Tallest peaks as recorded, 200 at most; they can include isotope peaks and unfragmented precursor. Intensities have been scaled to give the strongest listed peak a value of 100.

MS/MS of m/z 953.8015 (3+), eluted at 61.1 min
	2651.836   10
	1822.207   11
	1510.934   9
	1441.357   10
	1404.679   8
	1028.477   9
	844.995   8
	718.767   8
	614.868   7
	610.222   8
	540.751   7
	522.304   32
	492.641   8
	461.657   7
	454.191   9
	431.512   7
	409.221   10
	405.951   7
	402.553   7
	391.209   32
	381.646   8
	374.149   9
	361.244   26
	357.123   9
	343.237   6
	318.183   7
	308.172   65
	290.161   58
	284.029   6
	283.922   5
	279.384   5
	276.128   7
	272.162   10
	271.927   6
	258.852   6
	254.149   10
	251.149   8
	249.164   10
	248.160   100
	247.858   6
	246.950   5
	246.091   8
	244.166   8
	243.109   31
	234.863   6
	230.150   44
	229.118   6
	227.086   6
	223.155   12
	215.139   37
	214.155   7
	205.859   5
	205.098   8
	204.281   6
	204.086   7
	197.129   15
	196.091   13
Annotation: 248.160 [y_2+ +TK] | 361.244 [y_3+ +L] | 308.172 [b_3+ +HGI] | 409.221 [b_4+ +T] | 522.304 [b_5+ +I] | 230.150 [y_2-H2O+] | 343.237 [y_3-H2O+] | 290.161 [b_3-H2O+] | 391.209 [b_4-H2O+] | 197.129 [IT-H2O internal] | 205.098 [FG internal] | 215.139 [IT internal] | 223.155 [HL-CO internal] | 229.118 [ID internal] | 243.109 [NQ internal] | 246.091 [MN internal] | 251.149 [HL internal] | 254.149 [GIT-H2O internal] | 272.162 [GIT internal] | 318.183 [LFG internal] | 374.149 [MNQ internal] | 249.164 [y_2+ isotope]
Peptide: HGITIMNQIDDC(+57.02)VGHLDDLFGFLTK
Assignment confidence: uncertain
Other possibilities: none
Observed mass: 2858.383 Da

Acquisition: Conditions of this sample: organism: Vibrio anguillarum. enzyme=trypsin. Setup: Q Exactive, HCD.